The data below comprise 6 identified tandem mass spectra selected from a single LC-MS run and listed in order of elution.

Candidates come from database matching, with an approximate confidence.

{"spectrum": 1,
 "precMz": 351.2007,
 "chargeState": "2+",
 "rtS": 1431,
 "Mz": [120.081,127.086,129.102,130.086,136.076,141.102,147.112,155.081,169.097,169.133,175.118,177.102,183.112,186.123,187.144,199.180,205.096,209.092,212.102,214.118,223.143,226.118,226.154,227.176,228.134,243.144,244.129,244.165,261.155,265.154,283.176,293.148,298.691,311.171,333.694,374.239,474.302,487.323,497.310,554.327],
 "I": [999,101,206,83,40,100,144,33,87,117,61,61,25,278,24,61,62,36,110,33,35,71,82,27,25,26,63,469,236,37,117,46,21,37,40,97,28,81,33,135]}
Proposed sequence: FGGPVPK
Certainty: 0.99
Mass error: -5.6 ppm
Matched intensity: 58%
Taxon: Mus musculus
Stretches of unproven order: G3-V5
Labelled peaks: 120.081 imm F, 127.086 int(GP-CO), 129.102 y1-H2O, 130.086 y1-NH3, 147.112 y1, 155.081 int(GP), 177.102 a2, 205.096 b2, 212.102 int(GGP), 226.154 y2-H2O, 244.165 y2, 311.171 int(GGPV), 497.310 y5, 554.327 y6

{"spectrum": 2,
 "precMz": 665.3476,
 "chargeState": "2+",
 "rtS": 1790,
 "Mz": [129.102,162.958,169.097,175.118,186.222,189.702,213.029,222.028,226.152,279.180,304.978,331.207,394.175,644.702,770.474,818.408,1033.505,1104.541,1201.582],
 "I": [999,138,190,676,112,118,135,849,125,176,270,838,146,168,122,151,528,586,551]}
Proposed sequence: KPASQC[Carbamidomethyl]VLDGVR
Certainty: 0.99
Mass error: -4.8 ppm
Matched intensity: 56%
Taxon: Mus musculus
Stretches of unproven order: S4-Q5, C6-D9, G10-V11
Labelled peaks: 169.097 int(PA), 175.118 y1, 226.152 b2, 279.180 b3-H2O, 331.207 y3, 818.408 y7, 1033.505 y9, 1104.541 y10, 1201.582 y11

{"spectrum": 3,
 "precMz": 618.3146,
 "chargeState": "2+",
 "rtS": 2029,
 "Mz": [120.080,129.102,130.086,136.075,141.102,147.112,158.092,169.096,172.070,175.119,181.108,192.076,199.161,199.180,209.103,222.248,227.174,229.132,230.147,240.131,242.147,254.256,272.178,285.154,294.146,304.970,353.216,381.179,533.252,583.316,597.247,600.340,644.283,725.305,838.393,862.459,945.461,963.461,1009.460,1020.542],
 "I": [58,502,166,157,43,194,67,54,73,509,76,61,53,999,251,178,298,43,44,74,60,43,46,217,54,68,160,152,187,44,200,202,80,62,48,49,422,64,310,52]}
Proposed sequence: LLGNLQSESM[Oxidation]K
Certainty: 0.99
Mass error: -6.5 ppm
Matched intensity: 60%
Taxon: Mus musculus
Stretches of unproven order: G3-N4, S7-E8
Labelled peaks: 129.102 y1-H2O, 130.086 y1-NH3, 147.112 y1, 199.180 a2, 227.174 b2, 230.147 y2-CH4SO, 285.154 int(LGN), 294.146 y2, 381.179 y3, 533.252 y5-CH4SO, 597.247 y5, 725.305 y6, 838.393 y7, 945.461 y9-CH4SO, 1009.460 y9

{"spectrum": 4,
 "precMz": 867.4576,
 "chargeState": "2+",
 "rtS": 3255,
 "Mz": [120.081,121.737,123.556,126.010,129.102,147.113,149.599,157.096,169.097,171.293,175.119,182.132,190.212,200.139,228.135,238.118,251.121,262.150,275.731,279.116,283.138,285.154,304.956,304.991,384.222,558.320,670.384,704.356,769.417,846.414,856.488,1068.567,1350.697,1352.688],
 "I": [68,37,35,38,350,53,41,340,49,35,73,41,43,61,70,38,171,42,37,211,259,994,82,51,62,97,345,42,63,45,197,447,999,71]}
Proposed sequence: GVQVPANPDSVPTPSLR
Certainty: 0.90
Mass error: -5.9 ppm
Matched intensity: 76%
Taxon: Mus musculus
Stretches of unproven order: G1-V2, P5-N7, P8-D9, S10-V11, P12-L16
Labelled peaks: 129.102 a2, 157.096 b2, 169.097 int(PA), 175.119 y1, 200.139 int(VQ-CO), 228.135 int(VQ), 283.138 int(PAN), 285.154 b3, 384.222 b4, 670.384 y6, 856.488 y8, 1068.567 y10, 1350.697 y13

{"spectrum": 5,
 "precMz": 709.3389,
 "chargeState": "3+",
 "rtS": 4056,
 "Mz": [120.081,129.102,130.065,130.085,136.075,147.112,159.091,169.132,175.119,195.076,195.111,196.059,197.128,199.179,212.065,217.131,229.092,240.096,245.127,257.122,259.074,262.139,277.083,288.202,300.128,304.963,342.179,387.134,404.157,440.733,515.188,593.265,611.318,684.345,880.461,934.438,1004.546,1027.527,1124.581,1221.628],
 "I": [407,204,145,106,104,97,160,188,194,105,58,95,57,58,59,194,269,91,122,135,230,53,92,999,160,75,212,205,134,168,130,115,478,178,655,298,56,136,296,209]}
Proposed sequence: EM[Oxidation]QQWSVPPFPVSGHDIR
Certainty: 0.90
Mass error: -4.8 ppm
Matched intensity: 74%
Taxon: Mus musculus
Stretches of unproven order: E1-M2, Q3-V7, P11-V12, S13-D16
Labelled peaks: 120.081 imm F, 159.091 imm W, 169.132 int(VP-CO), 175.119 y1, 195.111 int(PP), 197.128 int(VP), 217.131 int(PF-CO), 245.127 int(PF), 257.122 int(QQ), 259.074 b2-H2O, 277.083 b2, 288.202 y2, 342.179 int(PPF), 387.134 b3-H2O, 404.157 int(M[Oxidation]QQ), 440.733 y8^2+, 515.188 b4-H2O, 593.265 int(PVSGHD), 611.318 y11^2+, 684.345 y6, 880.461 y8, 1027.527 y9, 1124.581 y10, 1221.628 y11

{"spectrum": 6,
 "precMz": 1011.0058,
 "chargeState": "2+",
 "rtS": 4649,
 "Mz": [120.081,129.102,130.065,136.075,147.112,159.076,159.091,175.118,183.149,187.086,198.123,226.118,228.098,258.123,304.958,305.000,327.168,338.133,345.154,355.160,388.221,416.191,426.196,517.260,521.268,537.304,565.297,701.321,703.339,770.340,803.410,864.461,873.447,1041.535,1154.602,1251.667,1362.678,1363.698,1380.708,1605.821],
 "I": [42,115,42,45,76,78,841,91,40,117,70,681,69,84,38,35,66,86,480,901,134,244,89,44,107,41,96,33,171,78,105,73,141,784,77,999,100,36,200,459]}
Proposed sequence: SAWAPQEPLPAGLWESGPK
Certainty: 0.99
Mass error: -4.1 ppm
Matched intensity: 89%
Taxon: Mus musculus
Stretches of unproven order: S1-A2, P5-Q6, P10-A11, G12-L13, S16-P18
Labelled peaks: 129.102 y1-H2O, 147.112 y1, 159.076 b2, 159.091 imm W, 198.123 int(PQ-CO), 226.118 int(PQ), 258.123 int(AW), 345.154 b3, 355.160 int(PQE), 388.221 y4, 416.191 b4, 426.196 int(APQE), 517.260 y5, 521.268 y10^2+, 565.297 int(PQEPL), 703.339 y6, 770.340 b7, 803.410 y15^2+, 873.447 y8, 1041.535 y10, 1154.602 y11, 1251.667 y12, 1363.698 y13-NH3, 1380.708 y13, 1605.821 y15

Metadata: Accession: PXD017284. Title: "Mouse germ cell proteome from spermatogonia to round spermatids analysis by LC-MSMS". The biological material was derived from Mus musculus. The sample: material: male germ cells; fraction: fraction 3. Enzymatic digestion was performed using trypsin. Note that the data were acquired on Q Exactive HF with HCD fragmentation.